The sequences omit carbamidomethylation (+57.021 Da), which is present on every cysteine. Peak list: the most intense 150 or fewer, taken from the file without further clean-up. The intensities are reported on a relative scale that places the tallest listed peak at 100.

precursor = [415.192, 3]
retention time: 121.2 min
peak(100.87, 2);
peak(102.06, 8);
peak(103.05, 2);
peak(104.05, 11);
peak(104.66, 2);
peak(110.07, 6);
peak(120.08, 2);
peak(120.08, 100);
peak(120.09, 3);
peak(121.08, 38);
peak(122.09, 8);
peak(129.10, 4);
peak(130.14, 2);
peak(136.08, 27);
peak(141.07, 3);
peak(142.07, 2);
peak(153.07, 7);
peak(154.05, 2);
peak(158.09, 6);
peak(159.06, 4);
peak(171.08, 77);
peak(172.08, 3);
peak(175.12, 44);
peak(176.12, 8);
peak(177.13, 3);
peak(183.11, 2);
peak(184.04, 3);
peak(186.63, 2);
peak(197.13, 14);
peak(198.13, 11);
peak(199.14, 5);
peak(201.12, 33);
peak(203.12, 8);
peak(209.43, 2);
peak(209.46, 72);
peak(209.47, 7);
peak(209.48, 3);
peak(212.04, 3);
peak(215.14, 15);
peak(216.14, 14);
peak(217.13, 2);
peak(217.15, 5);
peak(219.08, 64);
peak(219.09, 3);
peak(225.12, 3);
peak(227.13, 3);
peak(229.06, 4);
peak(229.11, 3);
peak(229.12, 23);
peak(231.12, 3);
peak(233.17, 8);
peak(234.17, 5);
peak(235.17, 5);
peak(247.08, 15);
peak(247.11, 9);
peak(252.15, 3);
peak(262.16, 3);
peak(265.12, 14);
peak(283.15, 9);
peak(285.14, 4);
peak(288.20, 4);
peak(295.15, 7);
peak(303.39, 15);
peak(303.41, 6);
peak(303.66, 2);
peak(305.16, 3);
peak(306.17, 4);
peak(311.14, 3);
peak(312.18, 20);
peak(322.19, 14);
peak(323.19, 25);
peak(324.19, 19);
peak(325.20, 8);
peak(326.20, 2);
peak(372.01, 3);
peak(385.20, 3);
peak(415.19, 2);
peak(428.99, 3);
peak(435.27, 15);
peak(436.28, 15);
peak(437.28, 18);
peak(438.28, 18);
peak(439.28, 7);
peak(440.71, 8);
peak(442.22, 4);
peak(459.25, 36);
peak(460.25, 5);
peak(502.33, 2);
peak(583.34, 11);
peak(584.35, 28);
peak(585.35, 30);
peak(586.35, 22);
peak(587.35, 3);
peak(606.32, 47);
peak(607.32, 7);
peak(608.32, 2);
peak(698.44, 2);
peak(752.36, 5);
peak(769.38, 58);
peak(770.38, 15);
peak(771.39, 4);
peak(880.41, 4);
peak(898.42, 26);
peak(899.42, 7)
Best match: DMVEYFFHR
Est. probability: 99%
Chemical formula: C58H78N14O15S
Bonds covered: 7 of 8
Protein: Glutamate dehydrogenase, mitochondrial (Gdh, P54385)
Protein's organism: Drosophila melanogaster
Precursor neutral mass: 1242.554 Da
Cleavage: one end was not made by the enzyme
Peaks accounted for:
102.06  imm(E)
104.05  imm(M)
110.07  imm(H)
120.08  imm(F)
136.08  imm(Y)
158.09  y(1)-NH3
175.12  y(1)
176.12  y(1) 13C
201.12  VE-CO internal
203.12  MV-CO internal
219.08  a(2)
229.06  b(2)-H2O
229.12  VE internal
231.12  MV internal
247.08  b(2)
283.15  YF-CO internal
285.14  FH internal
295.15  y(2)-NH3
303.66  y(4)(2+)
311.14  YF internal
312.18  y(2)
385.20  y(5)(2+)
415.19  precursor(3+)
440.71  y(6)-H2O(2+)
442.22  y(3)-NH3
459.25  y(3)
460.25  y(3) 13C
606.32  y(4)
607.32  y(4) 13C
608.32  y(4) 13C2
752.36  y(5)-NH3
769.38  y(5)
770.38  y(5) 13C
771.39  y(5) 13C2
880.41  y(6)-H2O
898.42  y(6)
899.42  y(6) 13C

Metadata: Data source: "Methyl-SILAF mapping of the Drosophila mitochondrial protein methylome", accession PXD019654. Species of origin: Drosophila melanogaster. Cleavage enzyme: trypsin. Fragmentation type: HCD.